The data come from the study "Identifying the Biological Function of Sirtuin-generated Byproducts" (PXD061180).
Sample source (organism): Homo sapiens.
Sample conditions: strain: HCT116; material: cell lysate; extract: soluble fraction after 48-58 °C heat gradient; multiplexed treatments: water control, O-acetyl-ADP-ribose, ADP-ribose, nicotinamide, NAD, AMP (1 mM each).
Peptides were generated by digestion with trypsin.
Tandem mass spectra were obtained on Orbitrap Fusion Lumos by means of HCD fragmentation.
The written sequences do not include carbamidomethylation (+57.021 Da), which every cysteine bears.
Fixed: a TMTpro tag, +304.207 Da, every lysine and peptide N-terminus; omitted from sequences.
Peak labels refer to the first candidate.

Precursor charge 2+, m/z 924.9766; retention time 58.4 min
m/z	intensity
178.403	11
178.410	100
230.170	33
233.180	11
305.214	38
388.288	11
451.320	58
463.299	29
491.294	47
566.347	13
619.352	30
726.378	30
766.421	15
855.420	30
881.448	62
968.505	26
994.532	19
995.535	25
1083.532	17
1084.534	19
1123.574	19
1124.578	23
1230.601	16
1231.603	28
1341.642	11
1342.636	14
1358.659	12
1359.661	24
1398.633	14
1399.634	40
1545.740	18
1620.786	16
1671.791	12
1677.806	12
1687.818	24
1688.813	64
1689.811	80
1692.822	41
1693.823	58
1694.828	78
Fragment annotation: 305.214 is tag ion, 451.320 is y1, 463.299 is a1, 491.294 is b1, 566.347 is y2, 619.352 is b2, 726.378 is y3, 766.421 is b3, 855.420 is y4, 881.448 is b4, 968.505 is y5, 994.532 is b5, 1083.532 is y6, 1084.534 is y6 isotope, 1123.574 is b6, 1124.578 is b6 isotope, 1230.601 is y7, 1341.642 is y8-NH3, 1342.636 is y8-NH3 isotope, 1358.659 is y8, 1398.633 is b8
Interpretation: WQFDIECDK
Match probability: 0.99
Also possible: none found
Modified residues: only the fixed ones
Monoisotopic mass: 1847.9373 Da
Mass error: +0.7 ppm
Share of listed intensity explained: 44%
Bonds covered: 8 of 8
From protein: Mitotic spindle assembly checkpoint protein MAD2A (MAD2L1, Q13257)
Position in protein: 100-108
Taxon: Homo sapiens
Residues the ladder does not order: none